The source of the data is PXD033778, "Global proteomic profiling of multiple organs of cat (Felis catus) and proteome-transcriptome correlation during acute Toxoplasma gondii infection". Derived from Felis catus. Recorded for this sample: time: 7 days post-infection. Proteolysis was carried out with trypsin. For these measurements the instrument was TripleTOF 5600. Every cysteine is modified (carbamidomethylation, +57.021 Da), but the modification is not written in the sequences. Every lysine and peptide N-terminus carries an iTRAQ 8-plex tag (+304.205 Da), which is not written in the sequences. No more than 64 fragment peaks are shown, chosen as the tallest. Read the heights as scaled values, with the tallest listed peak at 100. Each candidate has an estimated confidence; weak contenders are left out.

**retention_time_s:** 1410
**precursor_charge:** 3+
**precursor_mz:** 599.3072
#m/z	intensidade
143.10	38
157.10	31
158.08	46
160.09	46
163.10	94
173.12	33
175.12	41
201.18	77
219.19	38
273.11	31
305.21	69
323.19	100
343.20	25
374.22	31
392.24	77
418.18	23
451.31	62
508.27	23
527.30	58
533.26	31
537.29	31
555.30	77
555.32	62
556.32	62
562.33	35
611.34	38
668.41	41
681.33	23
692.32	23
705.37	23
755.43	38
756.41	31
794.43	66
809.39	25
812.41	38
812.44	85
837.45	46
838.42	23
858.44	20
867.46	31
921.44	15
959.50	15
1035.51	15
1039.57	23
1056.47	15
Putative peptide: SYLSGM(+15.99)PECK - confident, 99%
Modified residues: oxidation on M6
Chemical formula: C63[13C]14H126N18[15N]2O24S2
Calculated mass: 1794.9106 Da
Matched intensity: 35%
Source protein: AP-2 complex subunit mu (AP2M1, A0ABI7Z592)
Residues: 206-215
Taxon: Felis catus
Neutral mass: 1794.900 Da
Annotation: 305.21 [intact tag], 392.24 [b1], 451.31 [y1], 527.30 [a2], 537.29 [b2-H2O], 555.30 [b2], 611.34 [y2], 755.43 [b4], 794.43 [b5-H2O], 812.44 [b5], 837.45 [y4], 959.50 [b6]